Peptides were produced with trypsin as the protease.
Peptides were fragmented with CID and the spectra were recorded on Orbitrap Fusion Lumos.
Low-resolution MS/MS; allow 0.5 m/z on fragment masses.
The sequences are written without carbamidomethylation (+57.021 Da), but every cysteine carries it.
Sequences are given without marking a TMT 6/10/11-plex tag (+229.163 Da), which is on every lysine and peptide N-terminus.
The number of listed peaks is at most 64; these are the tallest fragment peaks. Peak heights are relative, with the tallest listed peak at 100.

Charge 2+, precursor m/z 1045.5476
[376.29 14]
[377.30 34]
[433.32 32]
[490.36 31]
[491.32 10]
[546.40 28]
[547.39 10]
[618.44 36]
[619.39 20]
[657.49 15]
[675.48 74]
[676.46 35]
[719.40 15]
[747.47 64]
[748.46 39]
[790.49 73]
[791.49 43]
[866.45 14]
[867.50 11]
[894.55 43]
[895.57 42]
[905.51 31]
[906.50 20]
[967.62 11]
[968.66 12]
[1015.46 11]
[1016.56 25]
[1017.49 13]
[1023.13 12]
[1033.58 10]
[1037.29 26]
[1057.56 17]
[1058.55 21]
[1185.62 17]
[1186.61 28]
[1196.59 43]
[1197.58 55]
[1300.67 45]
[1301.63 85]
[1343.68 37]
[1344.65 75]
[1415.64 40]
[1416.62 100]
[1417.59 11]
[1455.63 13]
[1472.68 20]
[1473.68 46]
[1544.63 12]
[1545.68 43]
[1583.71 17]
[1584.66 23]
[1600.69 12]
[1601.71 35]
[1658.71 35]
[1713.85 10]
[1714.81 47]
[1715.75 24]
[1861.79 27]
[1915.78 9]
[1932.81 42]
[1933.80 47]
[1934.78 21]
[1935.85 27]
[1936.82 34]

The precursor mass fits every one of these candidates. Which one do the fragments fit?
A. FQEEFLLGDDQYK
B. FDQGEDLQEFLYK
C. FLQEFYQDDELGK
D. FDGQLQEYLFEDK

C

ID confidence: 0.99
Fragment ions:
ion	m/z
y1	376.29
b1	377.30
y2	433.32
b2	490.36
b2 isotope	491.32
y3	546.40
y3 isotope	547.39
b3	618.44
b3 isotope	619.39
y4-H2O	657.49
y4	675.48
y4 isotope	676.46
a4	719.40
b4	747.47
b4 isotope	748.46
y5	790.49
y5 isotope	791.49
a5	866.45
b5	894.55
y6	905.51
y6 isotope	906.50
y7-H2O	1015.46
y7-NH3	1016.56
y7-NH3 isotope	1017.49
y7	1033.58
b6	1057.56
b7	1185.62
y8	1196.59
b8	1300.67
y9	1343.68
b9	1415.64
y10-NH3	1455.63
y10	1472.68
b10	1544.63
y11-NH3	1583.71
y11	1600.69
y12	1713.85
b12	1714.81
b12 isotope	1715.75